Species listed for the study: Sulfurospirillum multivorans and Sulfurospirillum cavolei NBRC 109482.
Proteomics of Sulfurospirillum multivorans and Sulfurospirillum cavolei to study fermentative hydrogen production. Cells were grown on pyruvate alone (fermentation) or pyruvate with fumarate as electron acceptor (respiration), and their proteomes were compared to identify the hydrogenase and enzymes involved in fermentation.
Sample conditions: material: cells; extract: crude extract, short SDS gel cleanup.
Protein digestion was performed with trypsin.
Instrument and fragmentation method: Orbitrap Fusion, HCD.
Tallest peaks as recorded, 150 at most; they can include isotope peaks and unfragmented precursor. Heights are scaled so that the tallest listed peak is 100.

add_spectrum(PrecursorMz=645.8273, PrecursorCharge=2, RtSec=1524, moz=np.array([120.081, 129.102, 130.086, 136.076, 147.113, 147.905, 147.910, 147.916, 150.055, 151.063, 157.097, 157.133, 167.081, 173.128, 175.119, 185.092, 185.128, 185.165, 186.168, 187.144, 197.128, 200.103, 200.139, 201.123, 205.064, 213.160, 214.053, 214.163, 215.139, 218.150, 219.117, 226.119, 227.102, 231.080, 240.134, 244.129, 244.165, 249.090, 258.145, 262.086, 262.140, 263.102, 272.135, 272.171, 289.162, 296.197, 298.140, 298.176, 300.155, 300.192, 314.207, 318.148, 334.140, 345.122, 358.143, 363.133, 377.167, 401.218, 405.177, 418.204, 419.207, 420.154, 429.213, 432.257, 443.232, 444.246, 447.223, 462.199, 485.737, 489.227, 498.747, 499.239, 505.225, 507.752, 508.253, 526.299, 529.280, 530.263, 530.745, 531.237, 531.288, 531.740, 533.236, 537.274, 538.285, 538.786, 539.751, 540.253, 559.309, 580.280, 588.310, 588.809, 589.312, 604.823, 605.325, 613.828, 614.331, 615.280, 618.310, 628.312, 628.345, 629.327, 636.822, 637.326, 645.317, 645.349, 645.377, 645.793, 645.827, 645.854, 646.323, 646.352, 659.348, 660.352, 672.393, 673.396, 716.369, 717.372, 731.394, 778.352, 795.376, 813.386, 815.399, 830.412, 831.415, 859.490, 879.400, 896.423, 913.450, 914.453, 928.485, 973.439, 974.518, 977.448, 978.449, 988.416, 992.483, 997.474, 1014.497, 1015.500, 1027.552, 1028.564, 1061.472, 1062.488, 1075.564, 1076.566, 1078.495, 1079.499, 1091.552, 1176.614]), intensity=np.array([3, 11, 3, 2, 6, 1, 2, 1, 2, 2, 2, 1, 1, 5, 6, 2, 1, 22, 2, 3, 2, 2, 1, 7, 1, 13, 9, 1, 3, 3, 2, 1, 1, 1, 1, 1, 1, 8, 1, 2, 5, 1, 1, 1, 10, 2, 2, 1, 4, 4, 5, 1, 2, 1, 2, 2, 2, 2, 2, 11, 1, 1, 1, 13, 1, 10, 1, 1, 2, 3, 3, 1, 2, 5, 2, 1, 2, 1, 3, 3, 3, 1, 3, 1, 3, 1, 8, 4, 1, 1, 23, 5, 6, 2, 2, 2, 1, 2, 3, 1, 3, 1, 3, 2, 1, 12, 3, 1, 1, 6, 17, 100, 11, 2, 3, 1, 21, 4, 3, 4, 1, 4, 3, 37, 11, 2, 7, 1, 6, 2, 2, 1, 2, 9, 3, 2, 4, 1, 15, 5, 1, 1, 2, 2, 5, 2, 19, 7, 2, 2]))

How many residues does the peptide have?
The peptide is 12 residues long.

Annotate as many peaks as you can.
y1 at 175.119, y2 at 289.162, y3 at 418.204, y4 at 531.288, y5 at 588.310, y6 at 659.348, y7 at 716.369, y8 at 830.412, y9 at 977.448, y9²⁺ at 489.227, y10 at 1078.495, y10²⁺ at 539.751, b2 at 213.160, b3 at 314.207, y2-NH3 at 272.135, y8-NH3 at 813.386, y9-CH4SO at 913.450, y10-CH4SO at 1014.497, y10-NH3 at 1061.472, y10-CH4SO²⁺ at 507.752, y10-H2O²⁺ at 530.745, y10-NH3²⁺ at 531.237, y11-H2O²⁺ at 580.280, b3-H2O at 296.197, b4-H2O at 443.232, b6-NH3 at 615.280, a2 at 185.165, prec-CH4SO²⁺ at 613.828, prec-H2O²⁺ at 636.822, prec²⁺ at 645.827, int VT-CO at 173.128, int VT at 201.123, int TM[+15.9949]-H2O at 231.080, int TM[+15.9949] at 249.090, int M[+15.9949]N at 262.086, int GIE at 300.155, int TM[+15.9949]N-H2O at 345.122, int TM[+15.9949]N at 363.133, int TM[+15.9949]NG at 420.154, int VTM[+15.9949]N at 462.199, a2 isotope at 186.168, b2 isotope at 214.163, y3 isotope at 419.207, y10-CH4SO²⁺ isotope at 508.253, y10-NH3²⁺ isotope at 531.740, y10²⁺ isotope at 540.253, y5 isotope at 589.312, prec-CH4SO²⁺ isotope at 614.331, prec-H2O²⁺ isotope at 637.326, y6 isotope at 660.352, y7 isotope at 717.372, y8 isotope at 831.415, y9-CH4SO isotope at 914.453, y9 isotope at 978.449, y10-CH4SO isotope at 1015.500, y10 isotope at 1079.499

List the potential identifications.
LVTM[+15.9949]NGAGIENR
Conf.: very strong, 99%
Lower-ranked matches: -
Likely also present: ITTDKIIQDDK (2+), giving y1 at 147.113, b2 at 215.139, y2 at 262.140, y3 at 377.167, y4 at 505.225, b5 at 559.309, y5 at 618.310, b6 at 672.393, y6 at 731.394, y7 at 859.490, y8 at 974.518, b9 at 1028.564, y9 at 1075.564, y10 at 1176.614